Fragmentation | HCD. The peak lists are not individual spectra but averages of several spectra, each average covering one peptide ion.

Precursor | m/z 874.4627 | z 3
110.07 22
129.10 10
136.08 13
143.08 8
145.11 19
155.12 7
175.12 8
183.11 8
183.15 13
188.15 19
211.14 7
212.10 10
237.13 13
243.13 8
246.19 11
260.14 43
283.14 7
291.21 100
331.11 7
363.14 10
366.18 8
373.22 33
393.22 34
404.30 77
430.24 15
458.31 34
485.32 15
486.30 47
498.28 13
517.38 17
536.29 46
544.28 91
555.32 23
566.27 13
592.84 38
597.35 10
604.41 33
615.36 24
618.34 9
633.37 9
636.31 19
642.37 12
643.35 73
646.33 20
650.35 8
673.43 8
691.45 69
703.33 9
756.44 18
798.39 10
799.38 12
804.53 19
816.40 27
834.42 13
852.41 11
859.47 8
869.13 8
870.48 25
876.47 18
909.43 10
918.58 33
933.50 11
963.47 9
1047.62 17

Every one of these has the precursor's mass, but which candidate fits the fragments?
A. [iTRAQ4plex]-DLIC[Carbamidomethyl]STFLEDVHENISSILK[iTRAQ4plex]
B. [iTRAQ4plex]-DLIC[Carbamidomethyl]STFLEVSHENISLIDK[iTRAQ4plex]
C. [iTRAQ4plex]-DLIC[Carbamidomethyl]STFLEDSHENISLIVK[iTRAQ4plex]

Option A: [iTRAQ4plex]-DLIC[Carbamidomethyl]STFLEDVHENISSILK[iTRAQ4plex].

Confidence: 99%
Ion assignments: y1 +K[iTRAQ4plex] = 291.21 | y2 +L = 404.30 | y3 +I = 517.38 | y4 +S = 604.41 | y5 +S = 691.45 | y6 +I = 804.53 | y7 +N = 918.58 | y8 +E = 1047.62 | y9++ +H = 592.84 | y10++ +V = 642.37 | b1 +[iTRAQ4plex]-D = 260.14 | b2 +L = 373.22 | b3 +I = 486.30 | b4 +C[Carbamidomethyl] = 646.33 | b6 +ST = 834.42 | b13++ = 852.41 | b14++ +N = 909.43 | y5-H2O = 673.43 | y10-H2O++ = 633.37 | b6-H2O = 816.40 | b7-H2O = 963.47 | a3 = 458.31 | a4 = 618.34 | internal VH = 237.13 | internal LE = 243.13 | internal VHE = 366.18 | immonium H = 110.07 | cleaved tag = 145.11